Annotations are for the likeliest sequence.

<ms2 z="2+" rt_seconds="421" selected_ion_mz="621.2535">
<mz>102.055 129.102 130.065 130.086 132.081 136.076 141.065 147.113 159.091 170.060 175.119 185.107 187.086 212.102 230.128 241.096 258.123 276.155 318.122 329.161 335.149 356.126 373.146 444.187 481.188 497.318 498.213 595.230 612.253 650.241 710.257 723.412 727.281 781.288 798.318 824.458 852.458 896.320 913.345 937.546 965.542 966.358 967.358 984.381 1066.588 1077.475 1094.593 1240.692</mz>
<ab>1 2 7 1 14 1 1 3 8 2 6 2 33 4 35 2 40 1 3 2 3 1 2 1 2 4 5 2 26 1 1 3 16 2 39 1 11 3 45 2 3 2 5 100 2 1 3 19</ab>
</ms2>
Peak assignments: 175.119 = y1; 335.149 = y2; 498.213 = y3; 612.253 = y4; 727.281 = y5; 798.318 = y6; 913.345 = y7; 984.381 = y8; 258.123 = b2; 329.161 = b3; 444.187 = b4; 318.122 = y2-NH3; 481.188 = y3-NH3; 595.230 = y4-NH3; 710.257 = y5-NH3; 781.288 = y6-NH3; 896.320 = y7-NH3; 967.358 = y8-NH3; 230.128 = a2; 136.076 = immonium Y; 159.091 = immonium W
Interpretation: AWADADNYC[+57.0215]R - 0.99
Modifications: carbamidomethylation on C9
Formula: C52H72N16O18S
Monoisotopic mass: 1240.4931 Da
Error: -0.5 ppm
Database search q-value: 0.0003

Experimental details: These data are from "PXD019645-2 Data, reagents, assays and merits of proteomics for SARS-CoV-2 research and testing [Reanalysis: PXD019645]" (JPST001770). Digest: trypsin. The data come from Orbitrap Fusion Lumos.